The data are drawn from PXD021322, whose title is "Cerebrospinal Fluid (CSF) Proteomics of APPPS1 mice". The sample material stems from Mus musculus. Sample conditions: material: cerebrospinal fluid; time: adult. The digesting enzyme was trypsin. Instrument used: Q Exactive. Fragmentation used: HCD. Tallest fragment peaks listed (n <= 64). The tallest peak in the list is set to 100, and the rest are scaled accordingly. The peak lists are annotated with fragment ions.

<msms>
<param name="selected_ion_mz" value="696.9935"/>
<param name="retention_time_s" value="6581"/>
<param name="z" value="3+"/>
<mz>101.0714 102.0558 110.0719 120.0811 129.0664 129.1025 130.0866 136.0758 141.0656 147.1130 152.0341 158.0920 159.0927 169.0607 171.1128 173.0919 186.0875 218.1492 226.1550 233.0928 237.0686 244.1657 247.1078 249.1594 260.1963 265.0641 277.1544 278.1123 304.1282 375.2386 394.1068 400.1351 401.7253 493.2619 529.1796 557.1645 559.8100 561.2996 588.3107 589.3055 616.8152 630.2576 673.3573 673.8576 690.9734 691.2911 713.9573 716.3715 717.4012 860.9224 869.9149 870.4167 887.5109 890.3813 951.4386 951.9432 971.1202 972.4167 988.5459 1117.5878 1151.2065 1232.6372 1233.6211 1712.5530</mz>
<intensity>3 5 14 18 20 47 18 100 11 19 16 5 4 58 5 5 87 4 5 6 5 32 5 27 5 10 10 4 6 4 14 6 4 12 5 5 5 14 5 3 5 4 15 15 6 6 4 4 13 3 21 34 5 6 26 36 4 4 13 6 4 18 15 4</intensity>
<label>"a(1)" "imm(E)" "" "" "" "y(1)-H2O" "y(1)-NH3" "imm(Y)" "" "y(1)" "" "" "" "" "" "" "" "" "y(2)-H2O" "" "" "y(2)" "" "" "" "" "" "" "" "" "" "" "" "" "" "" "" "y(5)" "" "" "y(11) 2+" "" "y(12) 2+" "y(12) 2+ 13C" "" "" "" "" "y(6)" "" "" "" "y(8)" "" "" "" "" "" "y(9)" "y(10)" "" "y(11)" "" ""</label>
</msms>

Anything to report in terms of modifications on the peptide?
Yes; carbamidomethylation on C3.

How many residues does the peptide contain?
Residue count: 17.

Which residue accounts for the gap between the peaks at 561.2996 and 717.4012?
Gap 156.1016: arginine (R), residue mass 156.1011.

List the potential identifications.
QYC[Carbamidomethyl]YELDETAVRPGYPK (0.99)

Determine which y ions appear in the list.
y1, y2, y5, y6, y8, y9, y10, y11 and y12.

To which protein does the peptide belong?
Vitronectin (Vtn, P29788), residues 177 to 193.

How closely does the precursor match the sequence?
The error is -1.7 ppm, given a calculated m/z of 696.9947.

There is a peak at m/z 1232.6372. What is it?
The peak at m/z 1232.6372 is the ion y(11), which here means the last 11 residues (DETAVRPGYPK), charge 1+.